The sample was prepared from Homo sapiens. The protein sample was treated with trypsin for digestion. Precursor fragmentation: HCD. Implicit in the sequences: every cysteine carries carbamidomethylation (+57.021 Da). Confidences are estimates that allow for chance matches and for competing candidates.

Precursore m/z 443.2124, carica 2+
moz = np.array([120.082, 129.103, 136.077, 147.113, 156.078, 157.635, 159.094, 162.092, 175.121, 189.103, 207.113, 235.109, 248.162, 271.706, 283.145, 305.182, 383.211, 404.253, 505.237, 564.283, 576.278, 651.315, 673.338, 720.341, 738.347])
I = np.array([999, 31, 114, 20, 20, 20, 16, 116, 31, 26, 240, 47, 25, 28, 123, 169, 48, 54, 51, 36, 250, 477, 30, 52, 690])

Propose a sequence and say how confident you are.
FSSCVGTK
Est. probability: 99%

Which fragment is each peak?
120.082 imm(F), 129.103 y1-H2O, 147.113 y1, 207.113 a2, 235.109 b2, 248.162 y2, 305.182 y3, 404.253 y4, 564.283 y5, 651.315 y6, 720.341 y7-H2O, 738.347 y7

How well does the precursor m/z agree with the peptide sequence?
theoretical_mz=443.2104; error=+4.6 ppm.

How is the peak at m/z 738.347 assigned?
The signal at m/z 738.347 is annotated y7: the last 7 residues (SSCVGTK), charge 1+.